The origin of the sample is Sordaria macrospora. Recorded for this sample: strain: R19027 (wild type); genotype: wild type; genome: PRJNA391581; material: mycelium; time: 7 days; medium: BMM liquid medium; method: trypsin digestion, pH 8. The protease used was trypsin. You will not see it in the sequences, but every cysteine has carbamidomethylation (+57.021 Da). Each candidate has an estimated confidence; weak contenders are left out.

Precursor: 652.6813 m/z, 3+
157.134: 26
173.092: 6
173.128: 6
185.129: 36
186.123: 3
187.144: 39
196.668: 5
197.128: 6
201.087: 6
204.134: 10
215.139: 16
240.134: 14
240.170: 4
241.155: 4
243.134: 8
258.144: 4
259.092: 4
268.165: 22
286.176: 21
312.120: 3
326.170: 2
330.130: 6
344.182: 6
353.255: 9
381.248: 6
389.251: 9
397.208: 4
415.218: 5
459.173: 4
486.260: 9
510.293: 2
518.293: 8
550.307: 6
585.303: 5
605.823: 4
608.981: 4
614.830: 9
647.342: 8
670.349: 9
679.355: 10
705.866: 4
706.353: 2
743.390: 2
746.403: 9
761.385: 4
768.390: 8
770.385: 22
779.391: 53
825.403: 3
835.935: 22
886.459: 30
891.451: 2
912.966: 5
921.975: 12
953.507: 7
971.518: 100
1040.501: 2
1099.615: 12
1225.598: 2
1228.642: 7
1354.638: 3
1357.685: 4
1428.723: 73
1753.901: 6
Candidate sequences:
1) LATLEAEEKPQVEEGKGK [99%]
Elemental formula: C84H142N22O31 | Monoisotopic mass: 1955.0211 Da | Mass error: +0.5 ppm | Intensity explained: 91% | Bonds covered: 14 of 17 | Organism: Sordaria macrospora | Precursor neutral mass: 1955.022 Da
Peak annotations: [(204.134, "y2 +GK"), (389.251, "y4 +GK"), (518.293, "y5 +E"), (647.342, "y6 +E"), (746.403, "y7 +V"), (971.518, "y9 +PQ"), (486.260, "y9 2+"), (1099.615, "y10 +K"), (550.307, "y10 2+"), (1228.642, "y11 +E"), (614.830, "y11 2+"), (1357.685, "y12 +E"), (679.355, "y12 2+"), (1428.723, "y13 +A"), (779.391, "y14 2+ +E"), (835.935, "y15 2+ +L"), (886.459, "y16 2+ +T"), (921.975, "y17 2+ +A"), (185.129, "b2 +LA"), (286.176, "b3 +T"), (605.823, "b11 2+"), (186.123, "y2-H2O"), (953.507, "y9-H2O"), (670.349, "y12-H2O 2+"), (705.866, "y13-H2O 2+"), (706.353, "y13-NH3 2+"), (770.385, "y14-H2O 2+"), (1753.901, "y16-H2O"), (912.966, "y17-H2O 2+"), (268.165, "b3-H2O"), (381.248, "b4-H2O"), (510.293, "b5-H2O"), (157.134, "a2"), (173.092, "internal-AT"), (187.144, "internal-TL-CO"), (197.128, "internal-TL-H2O"), (201.087, "internal-EA"), (215.139, "internal-TL"), (240.134, "internal-EK-H2O"), (243.134, "internal-LE"), (258.144, "internal-EK"), (259.092, "internal-EE"), (312.120, "internal-EAE-H2O"), (326.170, "internal-TLE-H2O"), (330.130, "internal-EAE"), (344.182, "internal-TLE"), (415.218, "internal-ATLE"), (459.173, "internal-EAEE")]